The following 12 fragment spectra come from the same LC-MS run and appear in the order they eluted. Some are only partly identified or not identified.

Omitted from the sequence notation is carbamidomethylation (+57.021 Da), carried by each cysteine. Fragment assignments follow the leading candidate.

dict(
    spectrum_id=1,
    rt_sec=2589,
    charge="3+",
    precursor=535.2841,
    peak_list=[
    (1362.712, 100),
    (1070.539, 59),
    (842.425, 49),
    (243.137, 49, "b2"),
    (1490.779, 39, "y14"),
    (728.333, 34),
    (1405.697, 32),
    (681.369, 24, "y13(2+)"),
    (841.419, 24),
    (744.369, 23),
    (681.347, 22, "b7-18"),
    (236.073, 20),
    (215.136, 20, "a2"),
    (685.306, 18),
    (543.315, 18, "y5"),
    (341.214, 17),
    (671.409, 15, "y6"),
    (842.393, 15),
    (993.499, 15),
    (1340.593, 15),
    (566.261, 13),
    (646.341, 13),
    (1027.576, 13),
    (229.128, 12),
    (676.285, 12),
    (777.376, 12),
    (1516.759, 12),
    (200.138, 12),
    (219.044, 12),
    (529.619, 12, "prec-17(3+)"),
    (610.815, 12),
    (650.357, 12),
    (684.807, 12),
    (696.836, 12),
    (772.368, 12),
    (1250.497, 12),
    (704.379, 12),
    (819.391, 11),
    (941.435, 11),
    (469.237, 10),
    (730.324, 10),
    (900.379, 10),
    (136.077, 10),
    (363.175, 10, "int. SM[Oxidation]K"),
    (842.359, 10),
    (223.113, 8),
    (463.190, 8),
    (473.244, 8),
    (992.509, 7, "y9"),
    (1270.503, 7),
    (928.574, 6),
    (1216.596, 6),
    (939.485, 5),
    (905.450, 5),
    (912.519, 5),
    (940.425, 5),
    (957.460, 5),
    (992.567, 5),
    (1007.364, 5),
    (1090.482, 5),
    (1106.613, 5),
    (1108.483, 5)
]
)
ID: LEAANLSSM[Oxidation]KPALDK (prob. 55%)

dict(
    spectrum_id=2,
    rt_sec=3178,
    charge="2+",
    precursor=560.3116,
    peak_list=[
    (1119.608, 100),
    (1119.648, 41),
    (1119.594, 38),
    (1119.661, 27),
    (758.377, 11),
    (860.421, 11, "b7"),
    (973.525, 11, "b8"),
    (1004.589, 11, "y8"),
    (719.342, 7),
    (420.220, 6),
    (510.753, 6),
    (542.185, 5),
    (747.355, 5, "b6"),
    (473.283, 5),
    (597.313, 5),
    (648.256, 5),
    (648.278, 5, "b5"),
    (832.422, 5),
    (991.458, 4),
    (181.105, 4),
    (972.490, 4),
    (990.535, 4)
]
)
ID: DFDNRVILK (prob. 85%)
Mods: none | Error: +0.2 ppm | Source protein: Otoferlin (D915_003628, A0A4E0S279)

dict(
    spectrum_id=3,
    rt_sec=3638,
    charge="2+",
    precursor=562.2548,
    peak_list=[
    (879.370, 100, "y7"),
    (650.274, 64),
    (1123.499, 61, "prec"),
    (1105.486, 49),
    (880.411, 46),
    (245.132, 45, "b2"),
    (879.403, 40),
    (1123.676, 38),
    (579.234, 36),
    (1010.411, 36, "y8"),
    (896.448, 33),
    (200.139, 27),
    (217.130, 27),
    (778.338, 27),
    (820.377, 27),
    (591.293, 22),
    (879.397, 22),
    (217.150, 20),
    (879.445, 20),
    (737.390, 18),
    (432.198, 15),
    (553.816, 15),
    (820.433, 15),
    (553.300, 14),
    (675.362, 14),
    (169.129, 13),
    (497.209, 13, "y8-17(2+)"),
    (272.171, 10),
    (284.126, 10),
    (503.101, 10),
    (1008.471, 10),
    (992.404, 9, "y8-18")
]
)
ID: LMDMNCAIR (prob. 30%)

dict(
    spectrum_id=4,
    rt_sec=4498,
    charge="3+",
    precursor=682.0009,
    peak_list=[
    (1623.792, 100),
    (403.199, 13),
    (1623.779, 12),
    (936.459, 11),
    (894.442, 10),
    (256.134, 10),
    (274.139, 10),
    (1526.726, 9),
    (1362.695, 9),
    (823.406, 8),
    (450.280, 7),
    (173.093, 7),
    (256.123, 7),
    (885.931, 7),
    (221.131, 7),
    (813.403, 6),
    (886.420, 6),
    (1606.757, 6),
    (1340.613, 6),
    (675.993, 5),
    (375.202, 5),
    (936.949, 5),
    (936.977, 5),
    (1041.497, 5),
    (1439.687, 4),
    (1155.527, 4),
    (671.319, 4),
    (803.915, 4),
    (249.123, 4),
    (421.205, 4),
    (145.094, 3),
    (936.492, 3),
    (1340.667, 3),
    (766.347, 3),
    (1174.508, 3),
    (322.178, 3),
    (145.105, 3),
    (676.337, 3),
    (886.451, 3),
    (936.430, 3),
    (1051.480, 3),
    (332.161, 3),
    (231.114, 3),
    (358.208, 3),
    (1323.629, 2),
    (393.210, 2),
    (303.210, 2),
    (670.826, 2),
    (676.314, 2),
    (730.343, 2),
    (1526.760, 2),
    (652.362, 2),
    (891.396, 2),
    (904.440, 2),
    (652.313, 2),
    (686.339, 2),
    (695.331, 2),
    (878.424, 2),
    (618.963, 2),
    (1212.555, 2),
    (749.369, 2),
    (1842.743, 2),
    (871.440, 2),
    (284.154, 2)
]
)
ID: no confident match

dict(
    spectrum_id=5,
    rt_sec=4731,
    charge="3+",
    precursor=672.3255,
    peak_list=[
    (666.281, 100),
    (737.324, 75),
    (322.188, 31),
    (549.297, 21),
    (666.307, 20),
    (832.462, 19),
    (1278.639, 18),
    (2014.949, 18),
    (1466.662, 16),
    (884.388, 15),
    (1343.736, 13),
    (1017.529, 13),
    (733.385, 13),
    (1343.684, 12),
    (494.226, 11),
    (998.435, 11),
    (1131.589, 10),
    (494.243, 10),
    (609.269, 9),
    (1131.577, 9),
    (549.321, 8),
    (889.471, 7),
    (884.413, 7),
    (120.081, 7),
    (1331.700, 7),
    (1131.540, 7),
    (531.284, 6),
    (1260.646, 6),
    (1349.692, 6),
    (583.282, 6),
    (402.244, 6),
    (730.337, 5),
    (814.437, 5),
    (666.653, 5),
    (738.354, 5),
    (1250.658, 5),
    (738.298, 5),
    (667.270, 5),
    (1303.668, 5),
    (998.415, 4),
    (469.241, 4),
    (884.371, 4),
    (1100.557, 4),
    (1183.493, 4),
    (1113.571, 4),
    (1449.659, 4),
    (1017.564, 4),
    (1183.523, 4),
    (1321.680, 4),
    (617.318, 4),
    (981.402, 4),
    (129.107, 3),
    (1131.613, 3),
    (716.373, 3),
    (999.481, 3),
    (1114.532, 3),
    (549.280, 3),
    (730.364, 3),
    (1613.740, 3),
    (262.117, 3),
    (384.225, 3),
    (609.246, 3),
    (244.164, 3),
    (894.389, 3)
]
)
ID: unassigned

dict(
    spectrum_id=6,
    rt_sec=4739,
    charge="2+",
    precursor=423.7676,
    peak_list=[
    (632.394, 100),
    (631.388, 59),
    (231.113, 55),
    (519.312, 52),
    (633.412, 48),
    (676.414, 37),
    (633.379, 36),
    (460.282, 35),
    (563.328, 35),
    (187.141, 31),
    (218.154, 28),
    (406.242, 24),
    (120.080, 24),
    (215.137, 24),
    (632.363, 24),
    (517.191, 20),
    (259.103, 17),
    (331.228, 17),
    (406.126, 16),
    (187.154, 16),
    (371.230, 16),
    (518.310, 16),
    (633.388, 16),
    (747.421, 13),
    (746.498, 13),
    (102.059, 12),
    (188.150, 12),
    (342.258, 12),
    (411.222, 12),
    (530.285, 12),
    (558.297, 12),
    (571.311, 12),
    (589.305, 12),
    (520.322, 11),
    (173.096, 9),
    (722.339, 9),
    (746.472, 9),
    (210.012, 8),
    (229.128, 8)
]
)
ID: unassigned

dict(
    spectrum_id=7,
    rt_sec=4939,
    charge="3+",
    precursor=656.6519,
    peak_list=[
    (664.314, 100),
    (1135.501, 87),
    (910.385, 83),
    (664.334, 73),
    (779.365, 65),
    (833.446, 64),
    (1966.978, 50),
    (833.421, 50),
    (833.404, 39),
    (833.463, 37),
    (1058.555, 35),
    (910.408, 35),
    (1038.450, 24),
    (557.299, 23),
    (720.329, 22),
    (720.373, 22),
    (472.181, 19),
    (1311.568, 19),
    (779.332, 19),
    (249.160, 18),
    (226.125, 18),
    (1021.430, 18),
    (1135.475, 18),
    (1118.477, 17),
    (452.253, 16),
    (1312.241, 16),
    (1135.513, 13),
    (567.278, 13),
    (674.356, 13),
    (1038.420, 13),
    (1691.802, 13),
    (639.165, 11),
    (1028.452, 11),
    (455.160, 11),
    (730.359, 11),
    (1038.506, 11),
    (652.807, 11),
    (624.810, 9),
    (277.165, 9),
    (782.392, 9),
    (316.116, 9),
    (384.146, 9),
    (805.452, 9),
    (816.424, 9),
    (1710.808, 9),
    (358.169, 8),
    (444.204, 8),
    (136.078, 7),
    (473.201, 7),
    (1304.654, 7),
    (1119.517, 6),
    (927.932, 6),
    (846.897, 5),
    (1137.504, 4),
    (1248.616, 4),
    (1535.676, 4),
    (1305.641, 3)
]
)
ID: unknown

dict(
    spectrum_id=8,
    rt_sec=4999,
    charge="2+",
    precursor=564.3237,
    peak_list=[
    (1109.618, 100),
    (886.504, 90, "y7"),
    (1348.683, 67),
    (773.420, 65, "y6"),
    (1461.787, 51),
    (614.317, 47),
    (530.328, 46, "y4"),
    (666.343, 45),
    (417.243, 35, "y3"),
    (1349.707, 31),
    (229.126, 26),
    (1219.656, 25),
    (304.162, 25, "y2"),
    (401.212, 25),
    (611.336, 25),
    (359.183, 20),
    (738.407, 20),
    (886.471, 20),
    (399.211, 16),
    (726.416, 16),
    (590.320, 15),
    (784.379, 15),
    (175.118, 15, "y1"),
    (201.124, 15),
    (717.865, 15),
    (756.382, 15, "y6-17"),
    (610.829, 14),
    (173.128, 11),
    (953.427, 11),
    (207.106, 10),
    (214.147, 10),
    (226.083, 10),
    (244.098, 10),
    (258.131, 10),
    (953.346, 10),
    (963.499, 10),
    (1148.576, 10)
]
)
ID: QLINEIIER (prob. 95%)
Mods: none | Error: -1.6 ppm | Source protein: Far upstream element-binding protein 2 (D915_009464, A0A4E0R390)

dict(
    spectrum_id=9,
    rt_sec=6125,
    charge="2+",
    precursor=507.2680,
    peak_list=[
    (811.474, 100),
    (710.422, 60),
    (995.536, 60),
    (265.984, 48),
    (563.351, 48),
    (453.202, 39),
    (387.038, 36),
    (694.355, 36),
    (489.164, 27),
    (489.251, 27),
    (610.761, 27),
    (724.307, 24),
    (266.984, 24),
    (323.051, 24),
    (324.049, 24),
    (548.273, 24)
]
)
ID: unassigned

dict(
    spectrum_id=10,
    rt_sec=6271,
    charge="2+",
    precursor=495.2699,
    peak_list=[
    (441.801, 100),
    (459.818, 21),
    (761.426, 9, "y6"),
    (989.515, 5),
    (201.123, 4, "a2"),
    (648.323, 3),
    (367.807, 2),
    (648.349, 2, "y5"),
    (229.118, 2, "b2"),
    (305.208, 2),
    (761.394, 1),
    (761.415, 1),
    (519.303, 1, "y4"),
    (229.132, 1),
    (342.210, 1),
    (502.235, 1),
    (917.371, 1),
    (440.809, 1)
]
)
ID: DLLEQMIK (prob. 85%)
Mods: none | Error: -1.1 ppm | Source protein: Calpain-B (D915_000674, A0A4E0RJT9)

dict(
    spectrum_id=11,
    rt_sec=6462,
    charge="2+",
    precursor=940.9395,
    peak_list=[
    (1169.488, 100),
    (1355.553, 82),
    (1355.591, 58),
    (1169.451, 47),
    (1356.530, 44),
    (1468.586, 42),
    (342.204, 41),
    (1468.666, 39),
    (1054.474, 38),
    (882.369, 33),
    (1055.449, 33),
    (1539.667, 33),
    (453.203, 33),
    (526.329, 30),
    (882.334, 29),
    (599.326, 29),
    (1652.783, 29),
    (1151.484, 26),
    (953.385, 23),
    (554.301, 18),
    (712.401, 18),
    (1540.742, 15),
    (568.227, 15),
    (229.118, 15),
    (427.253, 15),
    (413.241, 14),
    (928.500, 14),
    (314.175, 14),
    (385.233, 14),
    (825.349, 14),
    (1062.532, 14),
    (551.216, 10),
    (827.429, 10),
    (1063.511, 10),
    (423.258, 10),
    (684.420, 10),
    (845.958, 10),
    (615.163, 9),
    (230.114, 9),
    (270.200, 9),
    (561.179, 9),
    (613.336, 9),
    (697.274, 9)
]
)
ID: unassigned

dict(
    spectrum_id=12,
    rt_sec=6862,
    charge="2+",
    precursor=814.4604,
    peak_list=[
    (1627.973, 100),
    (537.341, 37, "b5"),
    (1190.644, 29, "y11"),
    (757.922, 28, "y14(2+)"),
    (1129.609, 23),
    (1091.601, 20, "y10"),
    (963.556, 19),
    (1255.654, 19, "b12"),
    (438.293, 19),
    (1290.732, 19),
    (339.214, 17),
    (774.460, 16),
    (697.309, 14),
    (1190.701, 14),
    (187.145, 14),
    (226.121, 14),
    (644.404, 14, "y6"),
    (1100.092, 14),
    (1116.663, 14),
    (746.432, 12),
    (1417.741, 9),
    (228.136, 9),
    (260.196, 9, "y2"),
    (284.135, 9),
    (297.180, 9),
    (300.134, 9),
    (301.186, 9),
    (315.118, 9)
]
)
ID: LPQVVQSMTGVDLLK (prob. 85%)
Mods: none | Error: +2.9 ppm | Source protein: Flotillin-1 (D915_003339, A0A4E0RGR1)

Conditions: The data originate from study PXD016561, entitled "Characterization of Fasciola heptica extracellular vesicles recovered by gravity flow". Sample origin: Fasciola hepatica. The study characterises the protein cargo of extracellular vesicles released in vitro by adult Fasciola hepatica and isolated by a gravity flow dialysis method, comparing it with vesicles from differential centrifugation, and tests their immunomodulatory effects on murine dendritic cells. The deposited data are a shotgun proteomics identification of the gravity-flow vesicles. Conditions of this sample: material: extracellular vesicles from excretory-secretory products; time: adult stage, 5 h culture; extract: gravity flow dialysis isolation. Protease: trypsin.